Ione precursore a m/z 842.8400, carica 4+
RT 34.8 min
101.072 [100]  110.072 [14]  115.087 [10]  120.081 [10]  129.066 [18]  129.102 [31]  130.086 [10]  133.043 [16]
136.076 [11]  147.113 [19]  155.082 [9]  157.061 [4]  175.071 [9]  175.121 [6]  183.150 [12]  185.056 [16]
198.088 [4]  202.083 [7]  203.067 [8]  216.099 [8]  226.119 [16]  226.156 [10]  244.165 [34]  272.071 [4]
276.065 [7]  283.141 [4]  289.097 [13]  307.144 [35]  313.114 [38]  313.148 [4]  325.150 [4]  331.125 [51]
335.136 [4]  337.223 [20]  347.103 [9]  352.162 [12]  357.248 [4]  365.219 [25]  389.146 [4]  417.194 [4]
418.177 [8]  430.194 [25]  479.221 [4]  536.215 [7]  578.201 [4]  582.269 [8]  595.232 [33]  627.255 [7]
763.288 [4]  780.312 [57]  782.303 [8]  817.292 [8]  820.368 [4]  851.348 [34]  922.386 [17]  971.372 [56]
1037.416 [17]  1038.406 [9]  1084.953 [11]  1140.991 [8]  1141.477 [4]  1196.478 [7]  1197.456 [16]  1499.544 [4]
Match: DSQVPGPIGC[+57.0215]N[+0.9840]C[+57.0215]DPQGSVSSQC[+57.0215]DAAGQC[+57.0215]QC[+57.0215]K
Match probability: 40%
Other possibilities: DSQVPGPIGC[+57.0215]NC[+57.0215]DPQ[+0.9840]GSVSSQC[+57.0215]DAAGQC[+57.0215]QC[+57.0215]K (confidence 25%); DSQVPGPIGC[+57.0215]NC[+57.0215]DPQGSVSSQ[+0.9840]C[+57.0215]DAAGQC[+57.0215]QC[+57.0215]K (confidence 20%)
Protein: Basement membrane-specific heparan sulfate proteoglycan core protein (HSPG2, P98160)
Taxon: Homo sapiens
Measured neutral mass: 3367.331 Da
Annotation (top candidate): 101.072 = immonium Q, 780.312 = y6, 331.125 = b3, 313.114 = b3-H2O, 307.144 = y2, 851.348 = y7, 595.232 = y4, 129.102 = y1-H2O, 430.194 = b4, 365.219 = int PGPI, 147.113 = y1, 129.066 = int AG, 922.386 = y8, 1037.416 = y9, 226.119 = int PQ, 1197.456 = y10, 133.043 = immonium C(cam), 185.056 = b2-H2O, 289.097 = int QC[+57.0215], 130.086 = y1-NH3, 347.103 = int C[+57.0215]DA, 175.071 = a2, 155.082 = int PG, 582.269 = int PGPIGC[+57.0215], 216.099 = int SQ, 203.067 = b2, 418.177 = y3-NH3, 276.065 = int C[+57.0215]N[+0.9840], 283.141 = int PQG, 417.194 = y3-H2O, 198.088 = int SQ-H2O, 763.288 = y6-NH3, 578.201 = y4-NH3

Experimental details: The sample comes from Homo sapiens. Sample conditions: strain: HUVEC (primary human umbilical vein endothelial cells); treatment: untreated; method: shotgun LC-MS/MS, Q Exactive. The proteins were cleaved with trypsin. The data were collected using HCD fragmentation.